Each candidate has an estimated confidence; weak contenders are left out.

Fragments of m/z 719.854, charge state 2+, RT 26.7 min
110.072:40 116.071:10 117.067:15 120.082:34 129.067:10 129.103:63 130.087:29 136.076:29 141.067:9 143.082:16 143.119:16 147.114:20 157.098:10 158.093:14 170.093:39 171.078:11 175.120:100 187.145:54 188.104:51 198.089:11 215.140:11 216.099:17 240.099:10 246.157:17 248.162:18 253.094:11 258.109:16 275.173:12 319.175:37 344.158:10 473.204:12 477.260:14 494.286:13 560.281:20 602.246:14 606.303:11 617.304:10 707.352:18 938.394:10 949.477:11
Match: [Carbamidomethyl]-SAQEEITEYRR 75%
Peak assignments:
110.072 40 n/a
116.071 10 n/a
117.067 15 a1
120.082 34 n/a
129.067 10 n/a
129.103 63 n/a
130.087 29 n/a
136.076 29 Imm-Y
141.067 9 n/a
143.082 16 n/a
143.119 16 n/a
147.114 20 n/a
157.098 10 n/a
158.093 14 y1-NH3
170.093 39 n/a
171.078 11 n/a
175.120 100 y1
187.145 54 n/a
188.104 51 a2
198.089 11 b2-H2O
215.140 11 n/a
216.099 17 b2
240.099 10 n/a
246.157 17 n/a
248.162 18 n/a
253.094 11 n/a
258.109 16 n/a
275.173 12 n/a
319.175 37 n/a
344.158 10 b3
473.204 12 b4
477.260 14 y3-NH3
494.286 13 y3
560.281 20 n/a
602.246 14 b5
606.303 11 y4-NH3
617.304 10 n/a
707.352 18 y5-NH3
938.394 10 n/a
949.477 11 y7-NH3

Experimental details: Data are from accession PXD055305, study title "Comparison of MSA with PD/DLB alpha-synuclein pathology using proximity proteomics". The sample was obtained from Homo sapiens. Sample details: material: post-mortem brain sections (striatum and midbrain, pooled); extract: streptavidin bead capture of BAR-biotinylated proteins. Cleaved with trypsin. Instrument: Orbitrap Fusion, HCD.